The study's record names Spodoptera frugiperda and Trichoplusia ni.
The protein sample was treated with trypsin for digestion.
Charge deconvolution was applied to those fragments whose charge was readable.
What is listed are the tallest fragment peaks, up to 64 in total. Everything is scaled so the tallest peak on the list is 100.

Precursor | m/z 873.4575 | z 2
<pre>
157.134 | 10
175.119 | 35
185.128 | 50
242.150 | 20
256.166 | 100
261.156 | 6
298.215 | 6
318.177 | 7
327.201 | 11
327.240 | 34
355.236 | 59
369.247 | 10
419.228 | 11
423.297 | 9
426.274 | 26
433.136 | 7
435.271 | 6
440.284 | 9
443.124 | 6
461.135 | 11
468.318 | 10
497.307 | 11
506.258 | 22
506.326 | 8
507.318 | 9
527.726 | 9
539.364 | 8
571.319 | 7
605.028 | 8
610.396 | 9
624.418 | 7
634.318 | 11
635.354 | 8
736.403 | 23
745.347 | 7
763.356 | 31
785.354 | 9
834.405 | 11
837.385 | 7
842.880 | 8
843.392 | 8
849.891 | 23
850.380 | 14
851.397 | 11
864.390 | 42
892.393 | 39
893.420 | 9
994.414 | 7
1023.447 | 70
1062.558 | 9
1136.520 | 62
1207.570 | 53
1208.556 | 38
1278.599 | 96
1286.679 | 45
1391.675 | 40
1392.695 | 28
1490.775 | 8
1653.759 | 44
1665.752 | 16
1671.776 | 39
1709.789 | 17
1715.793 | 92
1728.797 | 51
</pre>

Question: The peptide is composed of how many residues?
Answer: Peptide length = 17 residues.

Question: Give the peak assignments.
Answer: 261.156 (y2 +NK) | 318.177 (y3 +G) | 419.228 (y4 +T) | 506.258 (y5 +S) | 634.318 (y6 +Q) | 763.356 (y7 +E) | 892.393 (y8 +E) | 1023.447 (y9 +M) | 1136.520 (y10 +L) | 1207.570 (y11 +A) | 1278.599 (y12 +A) | 1391.675 (y13 +L) | 1490.775 (y14 +V) | 185.128 (b2 +LA) | 256.166 (b3 +A) | 355.236 (b4 +V) | 468.318 (b5 +L) | 539.364 (b6 +A) | 610.396 (b7 +A) | 745.347 (y7-H2O) | 157.134 (a2) | 327.240 (a4) | 242.150 (AAV internal) | 369.247 (LAAL internal)

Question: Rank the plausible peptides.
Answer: LAAVLAALMEEQSTGNK (99%)

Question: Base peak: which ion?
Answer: The peak at m/z 256.166 comes from b3, that is, the first 3 residues (LAA), charge 1+.

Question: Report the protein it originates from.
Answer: mRNA m(6)A methyltransferase (LOC113494182, A0A7E5VIR5, Trichoplusia ni), residues 152 to 168; it is shared, with other genes numbering 1.

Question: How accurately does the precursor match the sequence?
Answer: Calculated m/z 873.4587 implies an error of -1.4 ppm.

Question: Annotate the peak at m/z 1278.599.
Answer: It is y12 at m/z 1278.599: the last 12 residues (AALMEEQSTGNK), charge 1+.